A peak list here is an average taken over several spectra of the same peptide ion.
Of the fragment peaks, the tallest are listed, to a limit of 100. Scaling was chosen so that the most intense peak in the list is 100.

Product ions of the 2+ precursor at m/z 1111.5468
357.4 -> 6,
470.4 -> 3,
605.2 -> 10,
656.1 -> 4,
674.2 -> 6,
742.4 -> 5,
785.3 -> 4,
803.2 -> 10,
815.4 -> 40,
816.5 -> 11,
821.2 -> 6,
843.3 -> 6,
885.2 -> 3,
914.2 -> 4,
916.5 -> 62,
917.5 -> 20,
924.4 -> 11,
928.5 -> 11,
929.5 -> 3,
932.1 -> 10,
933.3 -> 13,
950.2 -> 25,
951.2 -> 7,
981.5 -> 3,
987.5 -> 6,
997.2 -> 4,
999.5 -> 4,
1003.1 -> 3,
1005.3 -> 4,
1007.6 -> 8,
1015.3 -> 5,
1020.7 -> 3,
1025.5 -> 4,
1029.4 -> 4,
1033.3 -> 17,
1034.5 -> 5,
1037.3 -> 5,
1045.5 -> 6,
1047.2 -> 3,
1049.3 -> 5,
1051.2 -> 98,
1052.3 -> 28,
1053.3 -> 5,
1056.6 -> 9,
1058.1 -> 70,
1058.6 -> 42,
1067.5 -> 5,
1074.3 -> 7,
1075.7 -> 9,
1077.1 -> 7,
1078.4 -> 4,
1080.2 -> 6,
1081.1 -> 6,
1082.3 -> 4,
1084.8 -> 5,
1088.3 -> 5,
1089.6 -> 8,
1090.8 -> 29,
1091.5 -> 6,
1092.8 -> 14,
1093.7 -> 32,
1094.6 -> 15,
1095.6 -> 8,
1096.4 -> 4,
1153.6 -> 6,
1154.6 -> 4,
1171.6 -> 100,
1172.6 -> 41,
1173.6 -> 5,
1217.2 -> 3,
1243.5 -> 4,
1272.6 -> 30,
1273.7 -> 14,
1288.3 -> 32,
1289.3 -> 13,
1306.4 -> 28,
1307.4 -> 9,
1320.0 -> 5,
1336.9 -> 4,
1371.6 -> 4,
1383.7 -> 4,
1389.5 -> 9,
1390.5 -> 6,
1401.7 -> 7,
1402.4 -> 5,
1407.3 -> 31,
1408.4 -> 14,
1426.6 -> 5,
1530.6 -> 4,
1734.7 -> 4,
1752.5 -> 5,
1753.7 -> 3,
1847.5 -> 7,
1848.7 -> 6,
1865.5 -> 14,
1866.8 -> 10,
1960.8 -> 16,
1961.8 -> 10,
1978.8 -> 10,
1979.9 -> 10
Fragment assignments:
1171.6	y11
1051.2	b10
916.5	y8
1172.6	y11 13C
815.4	y7
1288.3	b13-H2O
1407.3	b14
1272.6	y12
1306.4	b13
1052.3	b10 13C
950.2	b9
917.5	y8 13C
1033.3	b10-H2O
1960.8	b19-H2O
1408.4	b14 13C
1865.5	b18
1273.7	y12 13C
933.3	b9-NH3
1289.3	b13-H2O 13C
816.5	y7 13C
1978.8	b19
932.1	b9-H2O
1979.9	b19 13C
605.2	b6
803.2	b8-H2O
1389.5	b14-H2O
1307.4	b13 13C
1007.6	y19^2+
951.2	b9 13C
1401.7	y13
821.2	b8
674.2	b7-H2O
987.5	y9
1153.6	y11-H2O
1752.5	b17
1034.5	b10-H2O 13C
1383.7	y13-H2O
1734.7	b17-H2O
1530.6	y14
470.4	y4
1753.7	b17 13C
Ranked matches:
#1 Q(-17.03)PPPDSSEETPSATPTFIIPK, 0.99
PTMs: cyclisation to pyroglutamate on Q1
Molecular formula: C100H152N22O35
Theoretical neutral mass: 2221.0790 Da
Share of listed intensity explained: 62%

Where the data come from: The analysed material came from Rattus norvegicus. Fragmented by CID. Expect fragment mass errors of up to 0.5 m/z.